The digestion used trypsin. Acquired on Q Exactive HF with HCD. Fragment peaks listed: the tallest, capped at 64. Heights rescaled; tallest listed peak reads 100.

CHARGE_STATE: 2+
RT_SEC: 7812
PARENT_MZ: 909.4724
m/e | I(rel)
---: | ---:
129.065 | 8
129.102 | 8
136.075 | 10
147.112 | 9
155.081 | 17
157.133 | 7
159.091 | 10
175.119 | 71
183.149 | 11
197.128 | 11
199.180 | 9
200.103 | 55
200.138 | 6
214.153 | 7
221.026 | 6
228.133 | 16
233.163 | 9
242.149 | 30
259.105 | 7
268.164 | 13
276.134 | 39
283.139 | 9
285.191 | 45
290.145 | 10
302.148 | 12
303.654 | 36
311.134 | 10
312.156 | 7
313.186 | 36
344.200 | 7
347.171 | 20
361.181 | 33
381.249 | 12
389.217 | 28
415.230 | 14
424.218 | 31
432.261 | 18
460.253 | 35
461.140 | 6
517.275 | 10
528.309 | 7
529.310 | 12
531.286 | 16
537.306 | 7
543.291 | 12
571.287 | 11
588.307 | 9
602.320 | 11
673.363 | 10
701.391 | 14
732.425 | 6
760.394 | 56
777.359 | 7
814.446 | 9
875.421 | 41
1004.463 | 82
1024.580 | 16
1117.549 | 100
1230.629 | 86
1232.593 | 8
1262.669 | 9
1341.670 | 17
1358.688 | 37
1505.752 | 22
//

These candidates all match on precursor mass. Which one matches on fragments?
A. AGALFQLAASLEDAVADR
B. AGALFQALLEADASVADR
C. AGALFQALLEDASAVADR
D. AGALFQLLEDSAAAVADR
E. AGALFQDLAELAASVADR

AGALFQLLEDSAAAVADR, listed as D.

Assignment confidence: 99%
Annotation: 175.12 (y1), 290.15 (y2), 361.18 (y3), 531.29 (y5), 602.32 (y6), 673.36 (y7), 760.39 (y8), 875.42 (y9), 1004.46 (y10), 1117.55 (y11), 1230.63 (y12), 1505.75 (y14), 129.07 (b2), 200.10 (b3), 313.19 (b4), 460.25 (b5), 588.31 (b6), 701.39 (b7), 1358.69 (b14), 571.29 (b6-NH3), 1341.67 (b14-NH3), 285.19 (a4), 432.26 (a5), 214.15 (internal-QL-CO), 242.15 (internal-QL), 276.13 (internal-FQ), 389.22 (internal-LFQ)